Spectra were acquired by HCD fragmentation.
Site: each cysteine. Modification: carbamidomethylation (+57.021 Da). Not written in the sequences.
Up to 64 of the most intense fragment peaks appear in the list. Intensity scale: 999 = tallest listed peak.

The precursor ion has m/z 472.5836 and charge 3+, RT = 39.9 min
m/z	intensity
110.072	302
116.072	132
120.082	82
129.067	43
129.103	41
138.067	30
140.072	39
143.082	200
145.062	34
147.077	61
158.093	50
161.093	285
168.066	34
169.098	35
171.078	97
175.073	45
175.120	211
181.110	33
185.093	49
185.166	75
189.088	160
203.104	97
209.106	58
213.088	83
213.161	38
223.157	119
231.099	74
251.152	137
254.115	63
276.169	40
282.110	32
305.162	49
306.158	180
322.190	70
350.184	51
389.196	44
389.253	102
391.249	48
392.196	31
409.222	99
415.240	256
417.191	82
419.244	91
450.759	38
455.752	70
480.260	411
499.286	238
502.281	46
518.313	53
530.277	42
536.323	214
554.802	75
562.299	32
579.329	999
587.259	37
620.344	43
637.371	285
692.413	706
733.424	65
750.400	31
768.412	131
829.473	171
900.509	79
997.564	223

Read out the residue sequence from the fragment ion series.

Converting the precursor at m/z 472.5836 (3+) to neutral mass gives 1414.729 Da.

y series (read from the C-terminus; start 19.018, water plus a proton):
y1 175.120: +156.102 = R
y2 322.190: +147.070 = F
y3 409.222: +87.032 = S
y4 480.260: +71.038 = A
y5 579.329: +99.069 = V
y6 692.413: +113.084 = L/I
y7 829.473: +137.060 = H
y8 900.509: +71.036 = A
y9 997.564: +97.055 = P
The whole peptide (MH+) lies 418.17 above the last y ion, matching an unresolved gap

What the steps support is [418.17]PAHLVASFR; they leave the rest open. L stands for leucine or isoleucine, which have the same mass.

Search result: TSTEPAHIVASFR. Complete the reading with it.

418.17 Da is TSTE, whose residues add up to 418.170.
Calculated mass 1414.720 Da; observed 1414.729 Da.

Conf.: confident
Peak labels: y1 at 175.120; y2 at 322.190; y3 at 409.222; y4 at 480.260; y5 at 579.329; y6 at 692.413; y7 at 829.473; y7^2 at 415.240; y8 at 900.509; y8^2 at 450.759; y9 at 997.564; y9^2 at 499.286; b2 at 189.088; y1-17 at 158.093; y2-17 at 305.162; y3-17 at 392.196; y5-17 at 562.299; y10-18^2 at 554.802; b2-18 at 171.078; a2 at 161.093; int PA at 169.098; int AH-28 at 181.110; int IV-28 at 185.166; int TE-28 at 203.104; int AH at 209.106; int TE-18 at 213.088; int IV at 213.161; int HI-28 at 223.157; int TE at 231.099; int HI at 251.152; int PAH at 306.158; int PAHI at 419.244; int PAHIV at 518.313; imm. H at 110.072; imm. F at 120.082